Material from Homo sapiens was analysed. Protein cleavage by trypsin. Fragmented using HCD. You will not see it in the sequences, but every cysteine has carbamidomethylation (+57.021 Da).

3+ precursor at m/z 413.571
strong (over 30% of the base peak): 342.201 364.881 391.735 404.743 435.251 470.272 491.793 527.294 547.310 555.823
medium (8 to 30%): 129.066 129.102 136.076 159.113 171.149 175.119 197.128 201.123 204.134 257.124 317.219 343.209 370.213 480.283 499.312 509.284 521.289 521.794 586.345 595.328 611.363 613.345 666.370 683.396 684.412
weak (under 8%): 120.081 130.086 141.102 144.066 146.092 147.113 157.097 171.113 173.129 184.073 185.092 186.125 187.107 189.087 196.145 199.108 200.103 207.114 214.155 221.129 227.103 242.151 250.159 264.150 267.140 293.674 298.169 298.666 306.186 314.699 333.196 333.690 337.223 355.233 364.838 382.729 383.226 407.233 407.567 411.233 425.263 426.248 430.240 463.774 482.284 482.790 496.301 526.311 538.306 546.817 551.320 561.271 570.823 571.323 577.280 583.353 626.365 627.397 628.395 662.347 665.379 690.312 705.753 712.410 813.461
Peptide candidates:
- GAQLSVPSPARR | 99%
Protein's organism: Homo sapiens; Observed mass: 1237.691 Da
Peaks accounted for: y(6)++ 342.201; y(8)++ 435.251; y(9)++ 491.793; y(7)++ 391.735; y(10)-NH3++ 547.310; y(10)++ 555.823; y(6) 683.396; y(1) 175.119; b(3) 257.124; b(2) 129.066; y(6)-NH3 666.370; internal LS 201.123; internal SV-CO 159.113; b(4) 370.213; internal PSPAR 509.284; internal VP 197.128; y(4) 499.312; y(5) 586.345; internal PS 185.092; y(7)-NH3++ 383.226; y(6)-NH3++ 333.690; internal QL 242.151; y(4)++ 250.159; y(10)-H2O++ 546.817; y(9)-H2O++ 482.790; y(7)-H2O++ 382.729; internal SV 187.107; y(6)-H2O++ 333.196; internal PS-CO 157.097; y(5)++ 293.674; y(8)-H2O++ 426.248; precursor-H2O+++ 407.567; y(4)-NH3 482.284; internal AQ 200.103; internal QL-CO 214.155; y(6)-H2O 665.379; internal LS-CO 173.129